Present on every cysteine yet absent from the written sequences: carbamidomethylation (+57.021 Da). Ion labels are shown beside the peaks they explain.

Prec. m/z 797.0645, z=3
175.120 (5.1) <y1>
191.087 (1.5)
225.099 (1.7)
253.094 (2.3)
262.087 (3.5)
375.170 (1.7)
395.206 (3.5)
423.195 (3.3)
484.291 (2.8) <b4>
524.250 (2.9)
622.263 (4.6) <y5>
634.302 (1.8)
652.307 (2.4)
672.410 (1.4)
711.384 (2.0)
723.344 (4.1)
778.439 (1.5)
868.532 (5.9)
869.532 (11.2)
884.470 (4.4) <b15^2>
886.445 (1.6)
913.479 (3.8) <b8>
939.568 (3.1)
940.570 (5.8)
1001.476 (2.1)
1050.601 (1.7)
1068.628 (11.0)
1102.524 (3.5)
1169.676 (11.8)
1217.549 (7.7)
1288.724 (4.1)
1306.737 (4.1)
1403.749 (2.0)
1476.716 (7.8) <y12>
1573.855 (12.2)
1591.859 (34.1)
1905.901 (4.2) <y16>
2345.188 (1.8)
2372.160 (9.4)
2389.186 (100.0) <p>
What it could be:
1) RLVDVSQDVIIREEDCGTER: uncertain

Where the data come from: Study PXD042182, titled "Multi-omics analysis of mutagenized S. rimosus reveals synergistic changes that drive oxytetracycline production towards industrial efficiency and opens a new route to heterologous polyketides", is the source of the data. Sample species: Streptomyces rimosus subsp. rimosus. Recorded for this sample: material: cells. Cleaved with trypsin. What were the spectra measured on? Q Exactive HF. The peak lists were processed by MaxQuant, which moves fragments of known charge to their 1+ m/z.